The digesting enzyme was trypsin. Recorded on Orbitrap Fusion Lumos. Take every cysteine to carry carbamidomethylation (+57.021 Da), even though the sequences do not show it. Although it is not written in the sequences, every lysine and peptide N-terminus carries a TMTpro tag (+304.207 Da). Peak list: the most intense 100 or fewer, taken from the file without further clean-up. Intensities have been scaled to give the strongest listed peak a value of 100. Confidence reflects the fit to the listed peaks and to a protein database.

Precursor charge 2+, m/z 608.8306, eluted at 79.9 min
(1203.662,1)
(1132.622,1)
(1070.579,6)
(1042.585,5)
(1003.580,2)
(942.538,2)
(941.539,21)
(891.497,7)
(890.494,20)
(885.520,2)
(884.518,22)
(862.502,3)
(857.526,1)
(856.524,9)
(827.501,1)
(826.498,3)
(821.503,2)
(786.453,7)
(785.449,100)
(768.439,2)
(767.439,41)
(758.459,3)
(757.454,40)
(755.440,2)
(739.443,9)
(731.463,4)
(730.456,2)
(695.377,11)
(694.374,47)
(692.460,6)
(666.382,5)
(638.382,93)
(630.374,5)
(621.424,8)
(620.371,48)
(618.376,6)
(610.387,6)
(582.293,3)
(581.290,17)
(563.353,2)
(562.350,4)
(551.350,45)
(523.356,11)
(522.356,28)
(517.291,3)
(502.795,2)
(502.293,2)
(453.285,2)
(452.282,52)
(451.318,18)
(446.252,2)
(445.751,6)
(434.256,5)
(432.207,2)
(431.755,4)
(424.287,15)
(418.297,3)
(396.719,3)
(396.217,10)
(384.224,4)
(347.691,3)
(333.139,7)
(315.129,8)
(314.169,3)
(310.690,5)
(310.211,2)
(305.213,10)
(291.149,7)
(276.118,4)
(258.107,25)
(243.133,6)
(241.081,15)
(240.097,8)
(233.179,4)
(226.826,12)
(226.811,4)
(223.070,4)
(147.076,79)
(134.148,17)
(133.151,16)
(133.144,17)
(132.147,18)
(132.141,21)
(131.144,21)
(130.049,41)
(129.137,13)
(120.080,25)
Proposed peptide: FVSFVGEQ [almost certain]
Modified residues: only the fixed ones; Molecular formula: C51[13C]7H86N10[15N]2O16; Error: +0.5 ppm; Bond coverage: 7 of 7; Observed mass: 1215.647 Da
Ion assignments: 120.080 imm. F, 129.137 reporter ion, 131.144 reporter ion, 132.141 reporter ion, 132.147 reporter ion, 133.144 reporter ion, 133.151 reporter ion, 134.148 reporter ion, 147.076 y1+, 258.107 y2-H2O+, 276.118 y2+, 305.213 cleaved tag, 315.129 y3-H2O+, 333.139 y3+, 424.287 a1+, 432.207 y4+, 452.282 b1+, 453.285 b1+ M+1, 551.350 b2+, 620.371 b3-H2O+, 638.382 b3+, 757.454 a4+, 758.459 a4+ M+1, 767.439 b4-H2O+, 768.439 b4-H2O+ M+1, 785.449 b4+, 786.453 b4+ M+1, 856.524 a5+, 857.526 a5+ M+1, 884.518 b5+, 885.520 b5+ M+1, 941.539 b6+, 942.538 b6+ M+1, 1042.585 a7+, 1070.579 b7+
Probable co-eluting peptide: EM[Oxidation]LPVLEAVAK [z=3] - 451.318 y1+, 522.356 y2+, 581.290 b2+, 621.424 y3+, 692.460 y4+, 694.374 b3+, 821.503 y5+, 890.494 b5+, 1003.580 b6+, 1132.622 b7+, 1203.662 b8+